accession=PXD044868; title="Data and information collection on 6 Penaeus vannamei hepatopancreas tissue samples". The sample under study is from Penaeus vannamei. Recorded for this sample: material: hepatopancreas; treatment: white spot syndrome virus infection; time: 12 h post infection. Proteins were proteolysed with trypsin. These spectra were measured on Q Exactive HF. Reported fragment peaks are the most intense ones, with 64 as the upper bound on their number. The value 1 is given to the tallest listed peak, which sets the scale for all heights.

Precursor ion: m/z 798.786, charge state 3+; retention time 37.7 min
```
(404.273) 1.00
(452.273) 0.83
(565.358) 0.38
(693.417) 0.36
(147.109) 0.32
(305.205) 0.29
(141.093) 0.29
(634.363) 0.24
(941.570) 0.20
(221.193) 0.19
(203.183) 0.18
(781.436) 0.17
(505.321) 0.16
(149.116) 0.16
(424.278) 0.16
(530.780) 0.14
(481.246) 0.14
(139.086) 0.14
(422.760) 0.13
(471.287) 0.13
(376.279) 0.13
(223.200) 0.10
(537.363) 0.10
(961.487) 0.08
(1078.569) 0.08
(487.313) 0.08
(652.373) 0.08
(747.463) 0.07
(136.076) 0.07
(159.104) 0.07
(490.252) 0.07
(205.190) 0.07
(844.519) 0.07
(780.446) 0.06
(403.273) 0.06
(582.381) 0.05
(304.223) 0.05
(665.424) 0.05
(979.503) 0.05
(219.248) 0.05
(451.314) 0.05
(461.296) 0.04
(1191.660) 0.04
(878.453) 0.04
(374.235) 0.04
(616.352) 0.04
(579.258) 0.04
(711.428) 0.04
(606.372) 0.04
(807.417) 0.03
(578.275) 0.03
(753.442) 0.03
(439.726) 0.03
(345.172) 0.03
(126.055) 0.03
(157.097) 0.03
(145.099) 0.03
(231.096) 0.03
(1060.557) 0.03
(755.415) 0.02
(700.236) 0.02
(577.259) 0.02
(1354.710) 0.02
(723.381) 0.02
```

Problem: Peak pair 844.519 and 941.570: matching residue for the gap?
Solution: The gap is 97.051, which matches proline (P), residue mass 97.053.

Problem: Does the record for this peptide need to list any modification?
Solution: Yes; an iTRAQ 8-plex tag on the N-terminus and an iTRAQ 8-plex tag on K19.

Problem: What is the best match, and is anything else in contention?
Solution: [iTRAQ8plex]-SATGADATVIYVPPPGAAK[iTRAQ8plex]
Confidence: 99%

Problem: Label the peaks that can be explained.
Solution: 136.08 imm Y, 374.24 y5^2, 422.76 y6^2, 451.31 y1, 471.29 y7^2, 505.32 y2-17, 747.46 y5, 807.42 b6, 844.52 y6, 878.45 b7, 941.57 y7, 961.49 b8-18, 979.50 b8, 1060.56 b9-18, 1078.57 b9, 1191.66 b10, 1354.71 b11

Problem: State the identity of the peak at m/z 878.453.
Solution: The ion b7 accounts for m/z 878.453: the first 7 residues (SATGADA), charge 1+.

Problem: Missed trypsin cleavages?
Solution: No missed sites.

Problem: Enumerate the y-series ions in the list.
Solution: y1, y5, y6 and y7.